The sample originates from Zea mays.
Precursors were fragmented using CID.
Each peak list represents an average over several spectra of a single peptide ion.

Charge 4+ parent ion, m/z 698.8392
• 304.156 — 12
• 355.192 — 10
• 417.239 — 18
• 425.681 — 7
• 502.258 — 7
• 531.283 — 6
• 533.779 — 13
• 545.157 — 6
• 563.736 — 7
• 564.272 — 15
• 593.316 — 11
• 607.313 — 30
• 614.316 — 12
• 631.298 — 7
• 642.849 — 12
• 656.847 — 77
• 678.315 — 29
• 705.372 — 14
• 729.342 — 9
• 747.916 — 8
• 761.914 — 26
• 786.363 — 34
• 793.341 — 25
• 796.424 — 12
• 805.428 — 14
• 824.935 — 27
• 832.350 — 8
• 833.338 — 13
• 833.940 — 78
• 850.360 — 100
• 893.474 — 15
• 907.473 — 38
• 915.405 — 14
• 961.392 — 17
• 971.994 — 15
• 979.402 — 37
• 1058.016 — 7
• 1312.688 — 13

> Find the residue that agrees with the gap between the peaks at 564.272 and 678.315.
With a residue mass of 114.043, asparagine (N) matches the gap of 114.043.

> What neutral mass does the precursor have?
That works out to 2791.328 Da: (m/z − 1.00728) × 4.

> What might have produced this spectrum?
(ac)-VGYNPDKIHFVPISGFEGDNM(ox)IER
Posterior probability: 95%
Next best: VGYNPDK(ac)IHFVPISGFEGDNM(ox)IER - 5%
These differ only in where the modification sits.

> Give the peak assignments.
y2 = 304.16, y3 = 417.24, y7++ = 425.68, b9++ = 533.78, y9++ = 563.74, y4 = 564.27, b10++ = 607.31, b11++ = 656.85, y5 = 678.32, b12++ = 705.37, b13++ = 761.91, y6 = 793.34, b14-H2O++ = 796.42, b14++ = 805.43, b15-H2O++ = 824.94, y7-H2O = 832.35, y7-NH3 = 833.34, b15++ = 833.94, y7 = 850.36, b16++ = 907.47, y8-H2O = 961.39, b17++ = 971.99, y8 = 979.40, b19++ = 1058.02, b11 = 1312.69

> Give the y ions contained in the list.
y2, y3, y4, y5, y6, y7, y8 and y9.

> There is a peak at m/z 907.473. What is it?
It is b16++ at m/z 907.473: the first 16 residues (VGYNPDKIHFVPISGF), charge 2+.